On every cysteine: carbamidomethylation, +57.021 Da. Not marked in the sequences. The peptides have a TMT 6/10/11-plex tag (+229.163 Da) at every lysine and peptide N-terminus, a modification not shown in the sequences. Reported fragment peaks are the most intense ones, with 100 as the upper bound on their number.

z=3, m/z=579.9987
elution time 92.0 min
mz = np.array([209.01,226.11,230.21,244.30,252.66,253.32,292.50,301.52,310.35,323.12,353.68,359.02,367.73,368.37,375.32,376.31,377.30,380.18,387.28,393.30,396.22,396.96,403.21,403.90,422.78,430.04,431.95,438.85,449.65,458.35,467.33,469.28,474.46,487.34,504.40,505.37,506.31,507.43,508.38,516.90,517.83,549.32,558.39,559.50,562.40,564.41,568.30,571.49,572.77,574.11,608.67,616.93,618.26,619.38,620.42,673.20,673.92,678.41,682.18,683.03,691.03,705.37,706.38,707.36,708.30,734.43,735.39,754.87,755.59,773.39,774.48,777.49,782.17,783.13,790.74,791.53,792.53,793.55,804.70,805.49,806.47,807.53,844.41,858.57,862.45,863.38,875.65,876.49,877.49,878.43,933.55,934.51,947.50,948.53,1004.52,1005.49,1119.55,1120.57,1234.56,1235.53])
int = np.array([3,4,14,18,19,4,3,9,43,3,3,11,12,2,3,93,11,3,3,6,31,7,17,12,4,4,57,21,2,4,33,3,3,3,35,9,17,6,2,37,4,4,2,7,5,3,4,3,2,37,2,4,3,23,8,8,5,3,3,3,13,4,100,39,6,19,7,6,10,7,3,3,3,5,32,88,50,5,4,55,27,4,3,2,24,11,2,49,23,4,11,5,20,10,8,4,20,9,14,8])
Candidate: QEFTGVGATLEK - 0.95
Mods: only the fixed ones; Chemical formula: C72[13C]8H130N16[15N]2O24; Monoisotopic mass: 1736.9714 Da; Explained intensity: 15%; Cleavages seen: 3 of 11; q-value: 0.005; Taxon: Homo sapiens; Measured neutral mass: 1736.974 Da; Residues whose order the peaks leave open: E2-G7, A8-E11
Fragment ions: 244.30: b2++ or y2-H2O++; 376.31: y1; 377.30: y1 M+1; 574.11: parent-H2O+++; 673.20: b11-H2O++; 691.03: y11++; 790.74: y5

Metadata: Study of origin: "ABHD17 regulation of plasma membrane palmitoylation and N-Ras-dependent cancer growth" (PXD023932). The biological source of the sample is Homo sapiens. Digest: trypsin. Ion dissociation was performed by CID. MS2 resolution: low (0.5 m/z tolerance).